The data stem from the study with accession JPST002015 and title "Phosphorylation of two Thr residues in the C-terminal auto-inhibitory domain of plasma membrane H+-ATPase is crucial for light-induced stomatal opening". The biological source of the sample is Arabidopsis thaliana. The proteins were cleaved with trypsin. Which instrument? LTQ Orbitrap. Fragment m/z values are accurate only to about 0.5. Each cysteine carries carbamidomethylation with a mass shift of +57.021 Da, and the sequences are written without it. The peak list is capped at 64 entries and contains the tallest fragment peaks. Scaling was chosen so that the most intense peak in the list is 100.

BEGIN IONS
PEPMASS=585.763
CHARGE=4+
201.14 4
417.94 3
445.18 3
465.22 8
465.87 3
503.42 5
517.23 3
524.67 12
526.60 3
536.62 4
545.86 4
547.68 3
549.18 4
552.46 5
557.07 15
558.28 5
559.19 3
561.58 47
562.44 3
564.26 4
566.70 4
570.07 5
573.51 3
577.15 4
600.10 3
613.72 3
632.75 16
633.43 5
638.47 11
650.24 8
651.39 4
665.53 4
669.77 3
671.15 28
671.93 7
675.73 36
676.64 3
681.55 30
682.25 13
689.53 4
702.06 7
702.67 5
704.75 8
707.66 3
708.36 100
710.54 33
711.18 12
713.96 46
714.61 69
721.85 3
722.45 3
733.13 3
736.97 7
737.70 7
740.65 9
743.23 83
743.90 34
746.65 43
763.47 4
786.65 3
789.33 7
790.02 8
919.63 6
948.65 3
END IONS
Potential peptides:
1. LSEDTGS(ph)PHHHADILM(ox)VQEK: likely
2. LSEDT(ph)GSPHHHADILM(ox)VQEK: unlikely
The fragments leave the site open.
Ion assignments (first sequence): b2 = 201.14, b4 = 445.18, y4 = 503.42, y13³⁺ = 524.67, precursor-H3PO4⁴⁺ = 561.58, y16³⁺ = 632.75, y17-H3PO4³⁺ = 638.47, y5 = 650.24, y5 iso1 = 651.39, y17³⁺ = 671.15, b12²⁺ = 675.73, y18-H3PO4³⁺ = 681.55, y19-H3PO4³⁺ = 710.54, y18³⁺ = 713.96, b14-H3PO4²⁺ = 740.65, y19³⁺ = 743.23, y6 = 763.47, b14²⁺ = 789.33, y16²⁺ = 948.65